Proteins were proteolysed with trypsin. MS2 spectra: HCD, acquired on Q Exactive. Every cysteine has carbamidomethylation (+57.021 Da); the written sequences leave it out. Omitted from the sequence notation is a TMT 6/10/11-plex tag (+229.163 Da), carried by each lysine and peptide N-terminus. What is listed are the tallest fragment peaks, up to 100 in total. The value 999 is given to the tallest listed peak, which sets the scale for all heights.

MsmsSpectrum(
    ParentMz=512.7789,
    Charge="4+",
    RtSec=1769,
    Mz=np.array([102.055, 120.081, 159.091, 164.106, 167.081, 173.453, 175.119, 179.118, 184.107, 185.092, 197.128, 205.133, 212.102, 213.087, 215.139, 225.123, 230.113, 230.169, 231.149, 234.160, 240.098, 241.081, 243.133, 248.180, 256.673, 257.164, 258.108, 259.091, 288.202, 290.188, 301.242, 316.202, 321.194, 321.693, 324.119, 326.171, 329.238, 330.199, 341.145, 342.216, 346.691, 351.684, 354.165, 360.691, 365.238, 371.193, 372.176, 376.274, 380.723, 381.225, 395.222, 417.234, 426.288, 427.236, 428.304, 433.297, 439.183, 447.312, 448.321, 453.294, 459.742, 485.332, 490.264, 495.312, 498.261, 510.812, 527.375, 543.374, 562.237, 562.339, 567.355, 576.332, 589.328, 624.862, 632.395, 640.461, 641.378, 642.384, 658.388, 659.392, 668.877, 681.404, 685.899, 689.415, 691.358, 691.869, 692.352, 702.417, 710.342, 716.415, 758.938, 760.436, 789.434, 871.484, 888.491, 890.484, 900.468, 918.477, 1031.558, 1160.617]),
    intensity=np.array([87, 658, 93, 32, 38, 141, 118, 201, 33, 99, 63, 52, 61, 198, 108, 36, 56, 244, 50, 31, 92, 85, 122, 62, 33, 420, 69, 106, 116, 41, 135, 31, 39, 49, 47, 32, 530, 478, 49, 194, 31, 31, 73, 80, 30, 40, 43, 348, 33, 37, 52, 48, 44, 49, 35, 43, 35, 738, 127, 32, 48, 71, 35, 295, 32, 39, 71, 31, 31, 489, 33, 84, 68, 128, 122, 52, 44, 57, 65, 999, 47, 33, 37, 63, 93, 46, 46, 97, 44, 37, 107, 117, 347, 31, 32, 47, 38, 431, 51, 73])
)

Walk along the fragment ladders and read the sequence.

Precursor at m/z 512.7789 and 4+, hence neutral mass 2047.086 Da.

Reading the y ions from the C-terminus, with water plus a proton (19.018) as the start:
y1 376.274: +357.256 = K(+229.16)
y2 447.312: +71.038 = A
y3 562.339: +115.027 = D
y4 659.392: +97.053 = P
y5 760.436: +101.044 = T
y6 888.491: +128.055 = Q
Subtract the last y ion from the whole peptide (MH+): 1159.60 = a gap (residues unknown)

Start at 1.007 (a proton) and follow the b series from the N-terminus:
b1 329.238: +328.231 = V with the terminal +229.16
b2 426.288: +97.050 = P
b? 789.434: +363.146 = a gap (residues unknown)
b? 918.477: +129.043 = E
b? 1031.558: +113.081 = L/I

b 1031.558 plus y 888.491 differs from the neutral mass plus two protons by 129.05 = E

Result: VP[gap 363.146]ELEQTPDAK, incomplete where a mass is shown. Leu and Ile weigh the same, so both are written L.

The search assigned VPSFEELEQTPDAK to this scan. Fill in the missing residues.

The gap of 363.146 is SFE, calculated 363.143.
Calculated mass 2047.088 Da; observed 2047.086 Da.

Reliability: 0.99
Assignments:
659.392 y4
447.312 y2
120.081 immonium F
329.238 b1
562.339 y3
330.199 y4^2
918.477 b6
376.274 y1
789.434 b5
495.312 b3-18
230.169 cleaved tag
213.087 int PD
301.242 a1
243.133 int EL
760.436 y5
215.139 int EL-28
259.091 int EE
185.092 int PS
240.098 int EQ-18
102.055 immonium E
241.081 int EE-18
354.165 int EEL-18
485.332 a3
258.108 int EQ
212.102 int QT-18
642.384 b4-18
230.113 int QT
1031.558 b7
890.484 a6
426.288 b2
641.378 y4-18
372.176 int EEL
371.193 int LEQ
321.194 y4-18^2
900.468 b6-18
167.081 int PS-18
225.123 int EL-18
380.723 y5^2
888.491 y6